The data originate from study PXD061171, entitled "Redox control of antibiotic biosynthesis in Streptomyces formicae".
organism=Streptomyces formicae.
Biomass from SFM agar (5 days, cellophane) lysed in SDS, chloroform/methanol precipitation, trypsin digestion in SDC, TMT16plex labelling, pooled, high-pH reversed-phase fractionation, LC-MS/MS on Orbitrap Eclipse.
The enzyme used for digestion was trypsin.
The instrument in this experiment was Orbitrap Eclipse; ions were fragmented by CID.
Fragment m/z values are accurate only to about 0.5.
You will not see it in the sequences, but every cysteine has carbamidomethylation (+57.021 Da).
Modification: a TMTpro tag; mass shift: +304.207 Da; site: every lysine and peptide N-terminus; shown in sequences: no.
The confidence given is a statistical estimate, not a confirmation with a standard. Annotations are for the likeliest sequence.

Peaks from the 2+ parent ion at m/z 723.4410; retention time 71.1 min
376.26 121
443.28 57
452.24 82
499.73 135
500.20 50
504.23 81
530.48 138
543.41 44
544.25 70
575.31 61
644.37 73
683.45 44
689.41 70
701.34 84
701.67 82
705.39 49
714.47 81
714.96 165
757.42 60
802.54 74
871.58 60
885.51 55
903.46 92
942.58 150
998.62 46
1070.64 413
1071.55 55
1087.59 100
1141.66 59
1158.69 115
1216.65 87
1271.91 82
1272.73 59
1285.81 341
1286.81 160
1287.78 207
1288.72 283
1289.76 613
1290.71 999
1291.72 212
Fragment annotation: 376.26 is b1+, 504.23 is b2+, 543.41 is y5+, 575.31 is b3+, 644.37 is y6+, 689.41 is b4+, 714.47 is precursor-H2O++, 757.42 is y7+, 802.54 is b5+, 871.58 is y8+, 885.51 is b6-H2O+, 903.46 is b6+, 942.58 is y9+, 998.62 is b7-H2O+, 1070.64 is y10+, 1071.55 is y10+ iso1, 1087.59 is b8+, 1141.66 is b9-NH3+, 1158.69 is b9+, 1271.91 is b10+, 1272.73 is b10+ iso1
Proposed peptides:
1) AQANLTIAALR 99%
Formula: C57[13C]7H113N17[15N]2O18
Mass error: -0.8 ppm
Measured neutral mass: 1444.867 Da
Residues whose order the peaks leave open: I7-A8